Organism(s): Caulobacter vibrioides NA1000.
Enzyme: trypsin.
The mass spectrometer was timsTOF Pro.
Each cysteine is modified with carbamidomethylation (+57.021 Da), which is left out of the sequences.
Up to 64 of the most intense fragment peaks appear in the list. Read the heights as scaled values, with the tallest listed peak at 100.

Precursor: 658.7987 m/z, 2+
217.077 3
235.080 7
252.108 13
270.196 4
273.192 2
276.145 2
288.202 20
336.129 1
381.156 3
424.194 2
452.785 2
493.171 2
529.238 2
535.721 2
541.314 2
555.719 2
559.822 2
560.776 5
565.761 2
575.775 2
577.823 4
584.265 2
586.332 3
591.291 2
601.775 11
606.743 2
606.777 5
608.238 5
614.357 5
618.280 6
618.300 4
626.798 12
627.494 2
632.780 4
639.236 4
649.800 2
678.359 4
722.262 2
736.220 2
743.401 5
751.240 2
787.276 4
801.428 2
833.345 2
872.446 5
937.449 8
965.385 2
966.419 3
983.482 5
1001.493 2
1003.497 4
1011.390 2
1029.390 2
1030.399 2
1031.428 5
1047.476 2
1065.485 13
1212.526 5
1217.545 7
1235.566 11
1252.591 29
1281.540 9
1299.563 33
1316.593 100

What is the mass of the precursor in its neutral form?
Applying (m/z − 1.00728) × 2 yields 1315.583 Da.

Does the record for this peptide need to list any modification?
Modified: yes (oxidation on M6).

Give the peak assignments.
288.20 is y2 +LR; 678.36 is y5 +M[+15.9949]KD; 1065.49 is y8 +EEE; 601.78 is y9^2+ +H; 252.11 is b2 +NH; 639.24 is b5 +EEE; 1029.39 is b8 +M[+15.9949]KD; 614.36 is y5-CH4SO; 743.40 is y6-CH4SO; 872.45 is y7-CH4SO; 1001.49 is y8-CH4SO; 1047.48 is y8-H2O; 235.08 is b2-NH3; 493.17 is b4-NH3; 1011.39 is b8-H2O; 626.80 is prec-CH4SO^2+; 1316.59 is prec; 1030.40 is b8 iso1

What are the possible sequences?
NHEEEM[+15.9949]KDLR, 99%

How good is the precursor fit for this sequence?
Since the calculated m/z is 658.7986, the error works out to +0.1 ppm.

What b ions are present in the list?
b2, b5 and b8.